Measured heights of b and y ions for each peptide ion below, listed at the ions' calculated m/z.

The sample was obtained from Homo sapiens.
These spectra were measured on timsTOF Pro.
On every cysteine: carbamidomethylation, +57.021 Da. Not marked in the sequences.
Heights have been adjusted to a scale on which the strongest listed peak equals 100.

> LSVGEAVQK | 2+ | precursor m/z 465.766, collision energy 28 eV
730.409/100 [y_7]
656.361/87 [b_7]
557.293/83 [b_6]
374.240/77 [y_3]
486.256/72 [b_5]
574.320/65 [y_5]
817.441/28 [y_8]

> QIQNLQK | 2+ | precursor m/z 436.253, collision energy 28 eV
630.357/100 [y_5]
370.208/25 [b_3]
743.441/21 [y_6]
388.255/19 [y_3]
502.298/17 [y_4]

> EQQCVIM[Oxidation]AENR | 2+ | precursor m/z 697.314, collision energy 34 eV
1136.519/100 [y_9]
289.162/69 [y_2]
546.198/61 [b_4]
749.361/58 [y_6]
645.266/55 [b_5]
1008.460/53 [y_8]
489.242/45 [y_4]
636.277/41 [y_5]
848.429/7 [y_7]

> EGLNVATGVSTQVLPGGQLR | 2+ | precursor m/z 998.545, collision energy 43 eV
627.357/100 [y_6]
1155.648/39 [y_11]
530.305/35 [y_5]
740.441/33 [y_7]
513.267/33 [b_5]
1068.616/33 [y_10]
1254.716/33 [y_12]
841.441/23 [b_9]
928.473/22 [b_10]
1256.648/21 [b_13]
1369.732/21 [b_14]
1483.823/21 [y_15]
584.304/17 [b_6]
414.198/17 [b_4]
839.510/13 [y_8]
1412.786/9 [y_14]

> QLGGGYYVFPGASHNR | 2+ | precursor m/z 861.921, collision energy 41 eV
738.364/100 [y_7]
1481.692/61 [y_14]
739.341/59 [b_7]
426.221/55 [y_3]
576.278/44 [b_6]
513.253/38 [y_4]
838.409/32 [b_8]
885.433/31 [y_8]
985.478/30 [b_9]
1147.564/29 [y_10]
1424.671/25 [y_13]
641.311/21 [y_6]
984.501/20 [y_9]
1082.531/13 [b_10]

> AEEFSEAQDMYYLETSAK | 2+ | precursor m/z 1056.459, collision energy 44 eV
535.272/100 [y_5]
693.273/78 [b_6]
477.198/62 [b_4]
1419.646/57 [y_12]
305.182/46 [y_3]
406.230/41 [y_4]
1635.721/38 [y_14]
330.130/35 [b_3]
892.368/35 [b_8]
811.420/34 [y_7]
1105.523/34 [y_9]
648.356/34 [y_6]
564.230/32 [b_5]
1220.550/30 [y_10]
974.483/27 [y_8]
764.310/22 [b_7]
1138.436/14 [b_10]
1348.609/5 [y_11]

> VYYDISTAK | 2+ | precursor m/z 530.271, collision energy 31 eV
797.404/100 [y_7]
634.341/93 [y_6]
960.467/88 [y_8]
263.139/70 [b_2]
406.230/59 [y_4]
319.198/53 [y_3]
519.314/50 [y_5]
541.229/10 [b_4]

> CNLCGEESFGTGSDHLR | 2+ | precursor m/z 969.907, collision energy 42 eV
989.480/100 [y_9]
842.411/62 [y_8]
388.165/60 [b_3]
684.342/57 [y_6]
1076.512/57 [y_10]
288.203/52 [y_2]
785.390/50 [y_7]
1255.472/45 [b_11]
548.196/43 [b_4]
863.302/39 [b_7]
605.217/39 [b_5]
1391.619/34 [y_13]
540.289/33 [y_4]
1334.597/31 [y_12]
1097.403/30 [b_9]
734.260/28 [b_6]
627.321/23 [y_5]
1205.555/20 [y_11]

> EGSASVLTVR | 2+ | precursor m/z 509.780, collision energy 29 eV
674.420/100 [y_6]
345.140/82 [b_4]
488.319/78 [y_4]
587.388/62 [y_5]
375.235/58 [y_3]
745.457/53 [y_7]
832.489/15 [y_8]

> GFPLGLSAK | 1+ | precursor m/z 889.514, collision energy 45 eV
302.150/100 [b_3]
685.424/75 [y_7]
588.372/60 [y_6]
475.287/55 [y_5]
205.097/52 [b_2]

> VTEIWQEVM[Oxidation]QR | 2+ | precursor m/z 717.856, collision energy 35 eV
678.324/100 [y_5]
450.213/93 [y_3]
549.281/90 [y_4]
303.178/87 [y_2]
992.462/87 [y_7]
886.430/80 [b_7]
443.250/76 [b_4]
806.383/54 [y_6]

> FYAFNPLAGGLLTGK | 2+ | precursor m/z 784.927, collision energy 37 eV
926.567/100 [y_10]
311.139/85 [b_2]
305.182/58 [y_3]
716.430/47 [y_8]
382.176/37 [b_3]
924.461/35 [b_8]
829.514/32 [y_9]
529.245/32 [b_4]
1258.715/32 [y_13]
645.393/30 [y_7]
1040.610/27 [y_11]
1187.678/26 [y_12]
981.483/25 [b_9]
588.372/24 [y_6]
643.287/4 [b_5]